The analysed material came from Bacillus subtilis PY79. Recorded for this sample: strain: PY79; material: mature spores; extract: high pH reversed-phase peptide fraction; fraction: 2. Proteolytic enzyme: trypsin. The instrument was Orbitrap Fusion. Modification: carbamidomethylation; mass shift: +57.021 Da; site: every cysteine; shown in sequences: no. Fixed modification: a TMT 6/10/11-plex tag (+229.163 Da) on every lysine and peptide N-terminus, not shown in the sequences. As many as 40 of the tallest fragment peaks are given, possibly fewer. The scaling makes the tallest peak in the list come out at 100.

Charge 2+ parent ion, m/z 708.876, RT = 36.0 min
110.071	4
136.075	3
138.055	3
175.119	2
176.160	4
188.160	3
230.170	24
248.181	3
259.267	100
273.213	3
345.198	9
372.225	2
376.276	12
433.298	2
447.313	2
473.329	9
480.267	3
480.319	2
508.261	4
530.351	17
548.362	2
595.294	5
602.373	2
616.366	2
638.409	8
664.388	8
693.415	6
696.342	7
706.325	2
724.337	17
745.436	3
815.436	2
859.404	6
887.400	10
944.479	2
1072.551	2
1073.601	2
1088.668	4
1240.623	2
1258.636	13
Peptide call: DYSEYPGK - almost certain, 99%
Elemental formula: C59[13C]8H99N11[15N]2O20; Calculated monoisotopic mass: 1415.7338 Da; Bonds covered: 7 of 7; Protein match: Menaquinol:cytochrome c reductase cytochrome c subunit (qcrC, P46913); Taxon: Bacillus subtilis
Peak identities:
110.071	4 ?
136.075	3 imm. Y
138.055	3 ?
175.119	2 ?
176.160	4 ?
188.160	3 ?
230.170	24 intact tag
248.181	3 ?
259.267	100 ?
273.213	3 ?
345.198	9 b1
372.225	2 ?
376.276	12 y1
433.298	2 y2
447.313	2 ?
473.329	9 ?
480.267	3 a2
480.319	2 ?
508.261	4 b2
530.351	17 y3
548.362	2 ?
595.294	5 b3
602.373	2 ?
616.366	2 ?
638.409	8 ?
664.388	8 ?
693.415	6 y4
696.342	7 a4
706.325	2 b4-H2O
724.337	17 b4
745.436	3 ?
815.436	2 ?
859.404	6 a5
887.400	10 b5
944.479	2 ?
1072.551	2 y7
1073.601	2 ?
1088.668	4 ?
1240.623	2 ?
1258.636	13 ?